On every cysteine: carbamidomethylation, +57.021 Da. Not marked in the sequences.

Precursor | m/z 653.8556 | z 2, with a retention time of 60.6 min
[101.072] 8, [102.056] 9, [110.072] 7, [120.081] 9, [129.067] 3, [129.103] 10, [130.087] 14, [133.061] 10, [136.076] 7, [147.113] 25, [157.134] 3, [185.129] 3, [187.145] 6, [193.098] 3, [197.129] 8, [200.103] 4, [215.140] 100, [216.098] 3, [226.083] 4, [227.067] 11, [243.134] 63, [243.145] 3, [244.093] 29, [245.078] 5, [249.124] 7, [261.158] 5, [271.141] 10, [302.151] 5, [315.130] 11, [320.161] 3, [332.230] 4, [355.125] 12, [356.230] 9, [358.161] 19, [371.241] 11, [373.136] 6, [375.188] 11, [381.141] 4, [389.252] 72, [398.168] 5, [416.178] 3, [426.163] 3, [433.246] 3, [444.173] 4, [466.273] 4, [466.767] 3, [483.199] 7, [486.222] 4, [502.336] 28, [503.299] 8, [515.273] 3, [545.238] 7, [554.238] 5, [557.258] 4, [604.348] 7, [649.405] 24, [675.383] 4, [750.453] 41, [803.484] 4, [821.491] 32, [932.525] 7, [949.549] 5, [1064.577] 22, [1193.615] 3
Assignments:
immonium Q 101.072
immonium E 102.056
immonium F 120.081
y1-H2O 129.103
y1-NH3 130.087
y1 147.113
internal QA 200.103
a2 215.140
internal DQ-CO 216.098
internal ED-H2O 227.067
b2 243.134
internal DQ 244.093
internal ED 245.078
internal TF 249.124
internal ATF-H2O 302.151
internal DQA 315.130
internal ATF 320.161
internal EDQ-H2O 355.125
internal IK[GG] 356.230
b3 358.161
y2-H2O 371.241
internal EDQ 373.136
y2 389.252
internal DQAT 416.178
internal ATFI 433.246
internal EDQA 444.173
y7-H2O²⁺ 466.273
y7-NH3²⁺ 466.767
b4 486.222
y3 502.336
internal FIK[GG] 503.299
b5 557.258
internal TFIK[GG] 604.348
y4 649.405
y5 750.453
y6-H2O 803.484
y6 821.491
y7-NH3 932.525
y7 949.549
y8 1064.577
y9 1193.615
Best candidate: LEDQATFIK[GG]K
ID confidence: firm
Mods: a diglycine remnant of ubiquitin on K9
Intensity explained: 84%
Bond coverage: 9 of 9
Source protein: Dystroglycan 1 (DAG1, Q14118)
Organism: Homo sapiens
Precursor neutral mass: 1305.697 Da

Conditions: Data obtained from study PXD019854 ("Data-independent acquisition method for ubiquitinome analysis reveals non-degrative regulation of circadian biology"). Sample origin: Homo sapiens. Sample details: strain: U2OS; material: cells; treatment: MG132 (proteasome inhibitor); dose: 10 µM; time: 4 h; medium: DMEM with 10% fetal bovine serum; extract: diGly (K-ε-GG) antibody enrichment; fraction: pool P2. Proteolysis was carried out with trypsin. For these measurements the instrument was Q Exactive and fragmentation was done by HCD.